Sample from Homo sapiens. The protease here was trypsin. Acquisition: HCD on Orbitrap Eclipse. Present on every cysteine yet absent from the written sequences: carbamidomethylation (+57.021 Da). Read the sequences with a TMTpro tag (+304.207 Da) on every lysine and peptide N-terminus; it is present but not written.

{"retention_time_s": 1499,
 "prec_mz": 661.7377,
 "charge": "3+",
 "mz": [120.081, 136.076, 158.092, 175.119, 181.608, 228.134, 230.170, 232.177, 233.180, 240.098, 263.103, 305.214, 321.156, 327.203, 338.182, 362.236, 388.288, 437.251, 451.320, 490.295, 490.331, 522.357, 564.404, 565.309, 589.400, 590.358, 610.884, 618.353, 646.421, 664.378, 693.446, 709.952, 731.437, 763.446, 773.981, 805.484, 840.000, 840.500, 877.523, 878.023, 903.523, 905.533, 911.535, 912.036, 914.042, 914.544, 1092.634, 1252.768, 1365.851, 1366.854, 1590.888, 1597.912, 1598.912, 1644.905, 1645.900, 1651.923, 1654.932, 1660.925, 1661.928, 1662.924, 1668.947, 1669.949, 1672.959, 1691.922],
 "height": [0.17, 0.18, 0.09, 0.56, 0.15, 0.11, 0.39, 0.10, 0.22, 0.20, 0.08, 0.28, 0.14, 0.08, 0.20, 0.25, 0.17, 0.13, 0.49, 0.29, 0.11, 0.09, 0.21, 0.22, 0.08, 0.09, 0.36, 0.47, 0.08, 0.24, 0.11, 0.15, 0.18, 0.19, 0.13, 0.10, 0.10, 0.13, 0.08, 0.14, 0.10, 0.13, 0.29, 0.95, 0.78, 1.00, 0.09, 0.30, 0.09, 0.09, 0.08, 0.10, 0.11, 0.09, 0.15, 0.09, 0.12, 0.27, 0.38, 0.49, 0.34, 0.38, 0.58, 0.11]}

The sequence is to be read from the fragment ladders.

Converting the precursor at m/z 661.7377 (3+) to neutral mass gives 1982.191 Da.

y series, C-terminal end first, starting from the mass of water plus a proton (19.018):
y1 175.119: +156.101 = R
y2 338.182: +163.063 = Y
y3 437.251: +99.069 = V
y4 565.309: +128.058 = Q
y5 664.378: +99.069 = V
y6 763.446: +99.068 = V
y8 1252.768: +489.322 = a mass that would fit G + K(+304.21)
y9 1365.851: +113.083 = L/I
From the final y ion to the full peptide (MH+): 617.35 = an unread stretch

Reading the b ions from the N-terminus, with a proton (1.007) as the start:
b1 362.236: +361.229 = G with the terminal +304.21
b2 490.295: +128.059 = Q
b3 618.353: +128.058 = Q
b4 731.437: +113.084 = L/I

The steps fix GQQL[gap 489.322]VVQVYR, where a mass stands for residues that they leave open. Each L may be isoleucine.

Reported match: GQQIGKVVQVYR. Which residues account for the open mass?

Gap 489.322 -> GK[+304.2071] (489.324)
Whole peptide: calculated 1982.192 Da, measured 1982.191.

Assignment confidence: 99%
Matched peaks: 136.08 is immonium Y, 158.09 is y1-NH3, 175.12 is y1, 305.21 is intact tag, 321.16 is y2-NH3, 327.20 is int VVQ, 338.18 is y2, 362.24 is b1, 437.25 is y3, 490.30 is b2, 565.31 is y4, 589.40 is int GKV, 590.36 is a3, 610.88 is b6++, 618.35 is b3, 664.38 is y5, 709.95 is b8++, 731.44 is b4, 763.45 is y6, 773.98 is b9++, 1252.77 is y8, 1365.85 is y9, 1366.85 is y9 isotope